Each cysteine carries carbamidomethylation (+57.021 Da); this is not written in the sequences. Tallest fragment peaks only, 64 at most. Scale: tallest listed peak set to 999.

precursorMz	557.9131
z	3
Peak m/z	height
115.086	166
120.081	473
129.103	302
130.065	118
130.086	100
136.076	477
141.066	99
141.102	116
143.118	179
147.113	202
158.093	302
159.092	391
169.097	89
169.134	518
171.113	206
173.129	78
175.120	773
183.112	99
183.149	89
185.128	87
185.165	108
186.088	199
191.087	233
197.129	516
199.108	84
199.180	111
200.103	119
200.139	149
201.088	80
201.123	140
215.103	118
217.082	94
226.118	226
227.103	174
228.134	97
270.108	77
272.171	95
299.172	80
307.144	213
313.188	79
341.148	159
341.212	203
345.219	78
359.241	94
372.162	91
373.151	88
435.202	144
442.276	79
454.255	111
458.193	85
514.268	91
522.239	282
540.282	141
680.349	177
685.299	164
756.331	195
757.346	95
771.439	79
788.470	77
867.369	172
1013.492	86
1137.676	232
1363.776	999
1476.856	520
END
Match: NAMDAWVQAYSGACK - confident, 99%
PTMs: only the fixed ones
Theoretical neutral mass: 1670.7181 Da
Matched intensity: 27%
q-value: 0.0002
Neutral mass: 1670.717 Da
Fragment matches:
* 147.113 = y1
* 307.144 = y2
* 435.202 = y4
* 522.239 = y5
* 685.299 = y6
* 756.331 = y7
* 186.088 = b2
* 129.103 = y1-H2O
* 130.086 = y1-NH3
* 867.369 = y8-NH3
* 158.093 = a2
* 299.172 = int VQA
* 373.151 = int DAW
* 136.076 = imm(Y)
* 159.092 = imm(W)

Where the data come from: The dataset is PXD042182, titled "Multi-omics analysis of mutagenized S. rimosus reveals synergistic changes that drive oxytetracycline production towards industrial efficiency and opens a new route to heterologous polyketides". The sample comes from Streptomyces rimosus subsp. rimosus. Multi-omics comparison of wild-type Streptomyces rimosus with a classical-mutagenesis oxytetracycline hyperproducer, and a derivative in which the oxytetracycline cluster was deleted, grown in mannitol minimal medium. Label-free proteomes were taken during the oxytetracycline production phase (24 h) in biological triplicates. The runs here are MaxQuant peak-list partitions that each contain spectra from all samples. Experimental condition: material: cells. Digestion enzyme: trypsin. MS used: Q Exactive HF. Fragment peaks have been charge-reduced to 1+ wherever their charge could be determined.